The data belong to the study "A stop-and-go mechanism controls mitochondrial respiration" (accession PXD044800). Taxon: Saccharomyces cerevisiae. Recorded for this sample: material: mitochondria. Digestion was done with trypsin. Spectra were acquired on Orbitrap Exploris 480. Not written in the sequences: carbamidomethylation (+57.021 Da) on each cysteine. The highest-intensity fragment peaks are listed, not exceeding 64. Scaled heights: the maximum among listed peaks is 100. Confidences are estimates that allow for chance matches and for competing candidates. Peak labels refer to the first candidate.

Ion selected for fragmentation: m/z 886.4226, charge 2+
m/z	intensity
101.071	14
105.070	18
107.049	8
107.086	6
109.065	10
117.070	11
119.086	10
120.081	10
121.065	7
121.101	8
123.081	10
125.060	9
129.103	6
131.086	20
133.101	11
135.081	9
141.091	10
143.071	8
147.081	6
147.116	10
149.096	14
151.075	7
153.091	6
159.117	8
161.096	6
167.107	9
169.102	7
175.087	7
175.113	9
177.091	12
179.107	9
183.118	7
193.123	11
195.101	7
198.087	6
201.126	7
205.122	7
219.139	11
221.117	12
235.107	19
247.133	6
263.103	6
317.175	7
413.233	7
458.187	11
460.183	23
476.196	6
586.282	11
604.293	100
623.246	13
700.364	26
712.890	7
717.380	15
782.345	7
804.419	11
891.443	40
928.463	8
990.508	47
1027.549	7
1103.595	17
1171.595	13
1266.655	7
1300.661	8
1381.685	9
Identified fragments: 147.12 = y(1), 604.29 = y(6), 717.38 = y(7), 804.42 = y(8), 891.44 = y(9), 990.51 = y(10), 1103.60 = y(11), 1266.66 = y(12), 1381.69 = y(13), 263.10 = b(2), 782.35 = b(6), 129.10 = y(1)-H2O, 586.28 = y(6)-H2O, 235.11 = a(2), 458.19 = int(PGSTD), 101.07 = immonium Q, 120.08 = immonium F
Proposed sequence: DFQS(fo)YIVSSLPGSTDK [moderate, 80%]; alternatively something unlisted [very weak, 20%]